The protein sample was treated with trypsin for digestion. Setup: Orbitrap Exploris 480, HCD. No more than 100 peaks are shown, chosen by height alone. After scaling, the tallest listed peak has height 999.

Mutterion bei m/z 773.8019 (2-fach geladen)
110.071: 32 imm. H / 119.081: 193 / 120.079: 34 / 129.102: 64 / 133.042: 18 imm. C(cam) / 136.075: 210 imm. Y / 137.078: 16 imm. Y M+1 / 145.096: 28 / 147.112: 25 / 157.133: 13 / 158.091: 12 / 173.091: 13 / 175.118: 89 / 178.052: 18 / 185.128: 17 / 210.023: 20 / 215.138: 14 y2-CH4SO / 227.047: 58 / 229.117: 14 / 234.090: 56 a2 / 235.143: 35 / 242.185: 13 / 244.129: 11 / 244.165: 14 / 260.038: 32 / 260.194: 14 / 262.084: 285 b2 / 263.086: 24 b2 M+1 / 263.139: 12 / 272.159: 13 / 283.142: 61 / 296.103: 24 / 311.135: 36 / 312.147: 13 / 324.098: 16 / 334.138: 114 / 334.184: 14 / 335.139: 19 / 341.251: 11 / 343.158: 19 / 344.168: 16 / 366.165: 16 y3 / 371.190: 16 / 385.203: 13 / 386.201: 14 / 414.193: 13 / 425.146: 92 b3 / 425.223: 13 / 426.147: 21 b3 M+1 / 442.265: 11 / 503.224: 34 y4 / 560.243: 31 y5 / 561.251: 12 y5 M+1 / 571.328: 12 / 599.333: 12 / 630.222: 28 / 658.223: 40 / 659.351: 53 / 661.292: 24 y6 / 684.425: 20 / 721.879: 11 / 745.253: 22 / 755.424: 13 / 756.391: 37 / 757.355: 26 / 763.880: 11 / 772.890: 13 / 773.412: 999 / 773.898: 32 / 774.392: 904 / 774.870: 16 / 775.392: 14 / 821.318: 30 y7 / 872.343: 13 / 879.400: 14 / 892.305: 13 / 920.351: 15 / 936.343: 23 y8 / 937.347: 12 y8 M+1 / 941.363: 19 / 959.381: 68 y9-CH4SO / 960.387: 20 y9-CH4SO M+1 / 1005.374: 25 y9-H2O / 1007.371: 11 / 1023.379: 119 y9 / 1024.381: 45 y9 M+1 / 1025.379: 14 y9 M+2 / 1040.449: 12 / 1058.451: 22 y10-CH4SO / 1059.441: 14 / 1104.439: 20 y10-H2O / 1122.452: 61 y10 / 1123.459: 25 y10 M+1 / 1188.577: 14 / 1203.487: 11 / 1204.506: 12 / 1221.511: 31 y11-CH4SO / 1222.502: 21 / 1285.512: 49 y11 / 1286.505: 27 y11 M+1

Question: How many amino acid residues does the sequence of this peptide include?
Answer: 13 residues long.

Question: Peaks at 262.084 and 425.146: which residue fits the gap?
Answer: The step is 163.062; tyrosine (Y) has residue mass 163.063 and matches it.

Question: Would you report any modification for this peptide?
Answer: Yes, it carries carbamidomethylation on C2, carbamidomethylation on C7 and oxidation on M12.

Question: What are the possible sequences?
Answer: TC(cam)YVSDC(cam)TGHSM(ox)L - 95%

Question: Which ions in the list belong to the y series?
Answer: y3, y4, y5, y6, y7, y8, y9, y10 and y11.

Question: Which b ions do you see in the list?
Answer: b2 and b3.